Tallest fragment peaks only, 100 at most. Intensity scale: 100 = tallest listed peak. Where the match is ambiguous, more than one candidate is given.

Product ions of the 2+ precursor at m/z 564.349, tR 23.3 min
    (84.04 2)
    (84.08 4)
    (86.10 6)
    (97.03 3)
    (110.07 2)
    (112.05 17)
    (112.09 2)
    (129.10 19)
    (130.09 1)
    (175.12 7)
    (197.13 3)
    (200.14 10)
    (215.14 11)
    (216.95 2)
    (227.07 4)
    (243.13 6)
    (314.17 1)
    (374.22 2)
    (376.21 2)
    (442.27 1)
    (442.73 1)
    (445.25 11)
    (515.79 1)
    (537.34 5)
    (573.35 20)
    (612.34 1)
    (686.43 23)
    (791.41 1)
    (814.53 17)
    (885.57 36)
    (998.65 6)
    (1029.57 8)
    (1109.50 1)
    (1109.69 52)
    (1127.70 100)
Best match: EIAKLKAAQR
Estimated probability: 99%
Modifications: none | Calculated mass: 1126.6822 Da | Share of listed intensity explained: 67% | Backbone bonds with an ion: 8 of 9 | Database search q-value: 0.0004 | From protein: Kinesin-like protein KIF14 (KIF14, Q15058) | Organism: Homo sapiens
Annotation: 84.04 E-18 immonium; 84.08 K-17 immonium; 86.10 L/I immonium; 112.09 R-17 immonium; 175.12 y1; 215.14 a2; 243.13 b2; 314.17 b3; 374.22 y3; 442.27 b4; 445.25 y4; 537.34 b5-18; 573.35 y5; 686.43 y6; 814.53 y7; 885.57 y8; 998.65 y9; 1127.70 prec

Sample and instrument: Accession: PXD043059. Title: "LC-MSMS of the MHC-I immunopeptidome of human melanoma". Organism: Homo sapiens. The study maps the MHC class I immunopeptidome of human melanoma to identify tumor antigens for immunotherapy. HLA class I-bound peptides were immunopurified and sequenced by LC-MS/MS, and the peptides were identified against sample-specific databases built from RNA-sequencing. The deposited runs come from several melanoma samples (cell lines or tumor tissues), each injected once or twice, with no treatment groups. The sample: extract: MHC class I immunoprecipitated peptides. The peptides went into the measurement without being digested by a protease. Instrument | orbitrap.